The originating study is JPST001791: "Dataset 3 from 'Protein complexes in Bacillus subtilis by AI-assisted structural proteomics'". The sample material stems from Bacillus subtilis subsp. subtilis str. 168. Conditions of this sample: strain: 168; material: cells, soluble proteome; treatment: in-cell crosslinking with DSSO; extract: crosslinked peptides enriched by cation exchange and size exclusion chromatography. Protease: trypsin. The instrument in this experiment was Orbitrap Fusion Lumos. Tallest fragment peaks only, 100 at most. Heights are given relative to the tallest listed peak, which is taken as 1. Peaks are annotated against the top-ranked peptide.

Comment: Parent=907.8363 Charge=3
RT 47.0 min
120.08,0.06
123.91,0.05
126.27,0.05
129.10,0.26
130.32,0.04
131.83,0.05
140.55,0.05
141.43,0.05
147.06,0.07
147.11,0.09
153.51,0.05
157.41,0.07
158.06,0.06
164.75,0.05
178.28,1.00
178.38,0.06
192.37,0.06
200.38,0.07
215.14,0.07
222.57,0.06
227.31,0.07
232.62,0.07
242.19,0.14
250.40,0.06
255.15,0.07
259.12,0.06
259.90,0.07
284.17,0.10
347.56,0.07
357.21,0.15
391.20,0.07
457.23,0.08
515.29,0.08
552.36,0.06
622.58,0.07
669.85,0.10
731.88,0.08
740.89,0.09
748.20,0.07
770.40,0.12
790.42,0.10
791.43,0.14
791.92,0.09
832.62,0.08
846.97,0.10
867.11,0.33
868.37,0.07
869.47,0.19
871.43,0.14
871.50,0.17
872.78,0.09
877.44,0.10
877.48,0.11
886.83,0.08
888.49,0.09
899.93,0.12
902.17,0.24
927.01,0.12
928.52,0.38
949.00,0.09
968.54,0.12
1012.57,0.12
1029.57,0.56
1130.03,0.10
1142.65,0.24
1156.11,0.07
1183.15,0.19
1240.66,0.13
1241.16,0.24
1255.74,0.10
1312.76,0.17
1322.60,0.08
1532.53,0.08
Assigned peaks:
y9 1029.57
y8 928.52
y1-H2O 129.10
y25 2+ 13C 1241.16
p-NH3 3+ 902.17
y10 1142.65
y24 2+ 1183.15
b9 869.47
y12 1312.76
y7 871.50
b3 357.21
b2 242.19
y25 2+ 1240.66
y18 2+ 927.01
b10 968.54
b8 770.40
y17 2+ 877.48
b18 2+ 846.97
y11 1255.74
b14 2+ 669.85
b17 2+ 790.42
y2 284.17
y1 147.11
b19-H2O 2+ 888.49
y9 2+ 515.29
int. LT 215.14
Putative peptide: LKDPSSAAVVGGQQAGLLTGPLYTIHK
Estimated confidence: 0.99
Also possible: none close
PTMs: none; Theoretical neutral mass: 2720.4861 Da; Precursor mass error: +0.4 ppm; Bonds covered: 14 of 26; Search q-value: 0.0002; Organism: Bacillus subtilis